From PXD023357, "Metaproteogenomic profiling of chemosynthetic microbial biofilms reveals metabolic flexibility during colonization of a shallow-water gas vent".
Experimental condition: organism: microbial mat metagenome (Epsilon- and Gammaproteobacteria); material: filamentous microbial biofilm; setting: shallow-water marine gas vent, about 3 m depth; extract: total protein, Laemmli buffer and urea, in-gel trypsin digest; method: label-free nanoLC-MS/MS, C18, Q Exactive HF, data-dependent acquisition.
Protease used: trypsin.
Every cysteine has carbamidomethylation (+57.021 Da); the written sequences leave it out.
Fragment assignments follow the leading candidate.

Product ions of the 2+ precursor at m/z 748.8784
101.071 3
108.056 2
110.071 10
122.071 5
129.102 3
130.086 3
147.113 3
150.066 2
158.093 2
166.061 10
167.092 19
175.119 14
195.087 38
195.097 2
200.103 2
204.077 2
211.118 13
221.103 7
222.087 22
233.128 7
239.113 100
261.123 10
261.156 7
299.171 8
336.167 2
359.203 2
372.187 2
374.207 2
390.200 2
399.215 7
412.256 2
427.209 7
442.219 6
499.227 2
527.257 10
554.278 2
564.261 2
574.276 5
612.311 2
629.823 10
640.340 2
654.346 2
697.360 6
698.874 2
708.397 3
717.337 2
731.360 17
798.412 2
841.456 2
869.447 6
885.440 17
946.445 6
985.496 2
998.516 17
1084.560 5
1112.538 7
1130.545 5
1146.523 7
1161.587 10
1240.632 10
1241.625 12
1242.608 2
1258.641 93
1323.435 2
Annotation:
* 147.11 = y1
* 261.16 = y2
* 390.20 = y3
* 527.26 = y4
* 640.34 = y5
* 697.36 = y6
* 798.41 = y7
* 885.44 = y8
* 998.52 = y9
* 1161.59 = y10
* 1258.64 = y11
* 629.82 = y11++
* 239.11 = b2
* 336.17 = b3
* 499.23 = b4
* 612.31 = b5
* 554.28 = b10++
* 129.10 = y1-H2O
* 130.09 = y1-NH3
* 372.19 = y3-H2O
* 1240.63 = y11-H2O
* 1241.63 = y11-NH3
* 221.10 = b2-H2O
* 211.12 = a2
* 233.13 = internal-PY-CO
* 261.12 = internal-PY
* 374.21 = internal-PYI
* 110.07 = imm. H
Candidate peptides: {"THPYISTGLHENK": "near certain"}
Calculated mass: 1495.7419 Da
Error: +0.2 ppm
Matched intensity: 61%
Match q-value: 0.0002
Order taken from the database: T1-H2